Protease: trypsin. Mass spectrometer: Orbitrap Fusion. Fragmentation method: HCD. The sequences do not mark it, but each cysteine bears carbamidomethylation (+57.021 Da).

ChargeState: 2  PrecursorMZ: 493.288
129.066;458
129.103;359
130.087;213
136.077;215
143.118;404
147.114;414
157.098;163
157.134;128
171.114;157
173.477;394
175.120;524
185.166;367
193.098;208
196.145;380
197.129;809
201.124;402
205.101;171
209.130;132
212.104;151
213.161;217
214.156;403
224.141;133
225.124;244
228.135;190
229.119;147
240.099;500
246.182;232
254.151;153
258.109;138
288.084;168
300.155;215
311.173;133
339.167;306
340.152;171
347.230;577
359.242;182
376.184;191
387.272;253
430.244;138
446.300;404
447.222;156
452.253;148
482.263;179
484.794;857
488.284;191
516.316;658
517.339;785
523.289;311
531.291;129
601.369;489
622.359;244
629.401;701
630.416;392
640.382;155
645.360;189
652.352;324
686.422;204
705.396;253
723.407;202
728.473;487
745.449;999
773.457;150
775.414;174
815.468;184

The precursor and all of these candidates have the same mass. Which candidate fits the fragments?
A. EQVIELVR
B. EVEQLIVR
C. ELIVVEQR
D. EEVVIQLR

Option A, EQVIELVR. Matching b and y ions: 6 for A, 3 for B, 2 for C and 1 for D.

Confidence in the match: confident
Matched peaks:
* 175.120 = y1
* 387.272 = y3
* 516.316 = y4
* 629.401 = y5
* 728.473 = y6
* 258.109 = b2
* 240.099 = b2-H2O
* 339.167 = b3-H2O
* 340.152 = b3-NH3
* 452.253 = b4-H2O
Probable second peptide in the scan: QIDLAVTVK (2+, m/z 493.80): y1 147.114, y2 246.182, y3 347.230, y4 446.300, y5 517.339, y7 745.449